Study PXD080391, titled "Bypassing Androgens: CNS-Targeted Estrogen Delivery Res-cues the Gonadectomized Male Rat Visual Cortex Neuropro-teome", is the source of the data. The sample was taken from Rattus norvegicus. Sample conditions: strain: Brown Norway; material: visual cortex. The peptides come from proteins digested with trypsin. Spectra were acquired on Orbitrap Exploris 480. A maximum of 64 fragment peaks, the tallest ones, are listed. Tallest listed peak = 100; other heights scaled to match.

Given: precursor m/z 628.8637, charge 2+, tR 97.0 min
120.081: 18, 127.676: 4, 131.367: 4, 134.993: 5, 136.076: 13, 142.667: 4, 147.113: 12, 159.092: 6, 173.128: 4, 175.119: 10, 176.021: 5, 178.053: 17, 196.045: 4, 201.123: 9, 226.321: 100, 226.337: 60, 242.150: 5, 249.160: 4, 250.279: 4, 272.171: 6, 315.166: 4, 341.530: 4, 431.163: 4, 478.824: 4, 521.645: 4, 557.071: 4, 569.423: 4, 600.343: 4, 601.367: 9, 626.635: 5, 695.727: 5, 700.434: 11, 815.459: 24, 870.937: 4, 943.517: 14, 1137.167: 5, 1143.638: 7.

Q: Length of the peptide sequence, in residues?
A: 11 residues in total.

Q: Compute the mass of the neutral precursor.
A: From (m/z − 1.00728) × 2 we get 1255.713 Da.

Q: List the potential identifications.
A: LSLQDVAELLR (99%)

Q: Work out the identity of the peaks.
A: a2 173.128 | y1 175.119 | b2 201.123 | y5 601.367 | y6 700.434 | y7 815.459 | y8 943.517 | y10 1143.638

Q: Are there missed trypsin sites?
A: No missed cleavages.